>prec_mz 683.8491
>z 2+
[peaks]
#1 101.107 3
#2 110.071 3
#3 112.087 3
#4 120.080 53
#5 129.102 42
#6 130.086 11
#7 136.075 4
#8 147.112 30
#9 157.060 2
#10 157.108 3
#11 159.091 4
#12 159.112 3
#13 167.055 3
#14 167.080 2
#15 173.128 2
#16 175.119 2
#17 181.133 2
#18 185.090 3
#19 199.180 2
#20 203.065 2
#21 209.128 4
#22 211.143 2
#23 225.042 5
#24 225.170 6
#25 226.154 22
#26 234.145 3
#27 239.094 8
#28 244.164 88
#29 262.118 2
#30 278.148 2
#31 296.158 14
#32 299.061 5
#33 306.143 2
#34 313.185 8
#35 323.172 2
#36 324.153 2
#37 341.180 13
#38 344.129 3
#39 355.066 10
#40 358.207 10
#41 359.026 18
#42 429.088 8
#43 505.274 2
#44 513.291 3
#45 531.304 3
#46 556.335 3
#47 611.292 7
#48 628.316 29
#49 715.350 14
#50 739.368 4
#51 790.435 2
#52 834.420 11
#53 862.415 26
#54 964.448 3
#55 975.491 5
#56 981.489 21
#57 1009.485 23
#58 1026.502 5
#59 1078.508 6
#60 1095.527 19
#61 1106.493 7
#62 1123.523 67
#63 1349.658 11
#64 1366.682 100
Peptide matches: {"RLWGDSFFNPK": 0.99}
Formula: C65H91N17O16
Calculated mass: 1365.6830 Da
Precursor error: +0.5 ppm
Intensity explained: 78%
Bonds covered: 7 of 10
Protein: Elongation factor 2 (DASC09_040460, A0AAV5QQ82)
Location: 243-253
Order not shown by the fragments: R1-G4
Peak annotations: 101.107 (Imm-K) | 112.087 (Imm-R-NH3) | 120.080 (Imm-F) | 129.102 (y1-H2O) | 130.086 (y1-NH3) | 147.112 (y1) | 159.091 (Imm-W) | 203.065 (int DS) | 226.154 (y2-H2O) | 244.164 (y2) | 262.118 (int FN) | 341.180 (y3-NH3) | 358.207 (y3) | 505.274 (y4) | 513.291 (b4) | 611.292 (b5-NH3) | 628.316 (b5) | 715.350 (b6) | 739.368 (y6) | 834.420 (a7) | 862.415 (b7) | 981.489 (a8) | 1009.485 (b8) | 1095.527 (a9) | 1106.493 (b9-NH3) | 1123.523 (b9) | 1366.682 (p)

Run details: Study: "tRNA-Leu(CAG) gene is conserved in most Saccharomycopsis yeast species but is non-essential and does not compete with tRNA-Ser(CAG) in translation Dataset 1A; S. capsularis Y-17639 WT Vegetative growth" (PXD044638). The sample was taken from Saccharomycopsis capsularis. Conditions of this sample: strain: NRRL Y-17639; genotype: wild type; material: cells; medium: YPD agar; time: vegetative growth, 3 days. Proteins were cut into peptides with trypsin. The mass spectrometer was Q Exactive. These are deconvoluted peaks, so an ion of higher charge, the precursor included, can appear at its 1+ m/z.